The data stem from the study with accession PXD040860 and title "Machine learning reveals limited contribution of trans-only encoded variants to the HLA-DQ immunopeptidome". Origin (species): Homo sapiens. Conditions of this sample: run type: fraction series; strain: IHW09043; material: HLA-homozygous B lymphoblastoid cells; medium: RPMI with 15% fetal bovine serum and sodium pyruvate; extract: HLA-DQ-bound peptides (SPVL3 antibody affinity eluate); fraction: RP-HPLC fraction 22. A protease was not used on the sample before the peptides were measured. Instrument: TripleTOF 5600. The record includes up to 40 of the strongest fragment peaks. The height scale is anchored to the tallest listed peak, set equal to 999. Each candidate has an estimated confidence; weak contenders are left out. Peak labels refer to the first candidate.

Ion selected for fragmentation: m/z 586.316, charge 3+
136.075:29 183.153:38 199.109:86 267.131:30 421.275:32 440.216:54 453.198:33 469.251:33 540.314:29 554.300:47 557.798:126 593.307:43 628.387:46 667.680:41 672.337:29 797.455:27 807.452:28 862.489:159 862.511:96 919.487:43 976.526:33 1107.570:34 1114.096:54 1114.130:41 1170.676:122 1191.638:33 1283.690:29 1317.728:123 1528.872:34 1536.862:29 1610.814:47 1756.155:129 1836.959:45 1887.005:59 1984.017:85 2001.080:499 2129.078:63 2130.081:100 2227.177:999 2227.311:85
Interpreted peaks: 440.216 -> b4 | 554.300 -> y10(2+) | 628.387 -> y6 | 862.489 -> y8 | 976.526 -> y9 | 1107.570 -> y10 | 1317.728 -> y12
Assignment: PNLDPLMNPHIRVGPS (0.90)
Modifications: none
Formula: C77H125N23O22S
Calculated monoisotopic mass: 1755.9090 Da
Cleavages seen: 5 of 15
Protein match: Zinc finger protein-like 1 (ZFPL1, O95159)
Species: Homo sapiens
Neutral mass: 1755.926 Da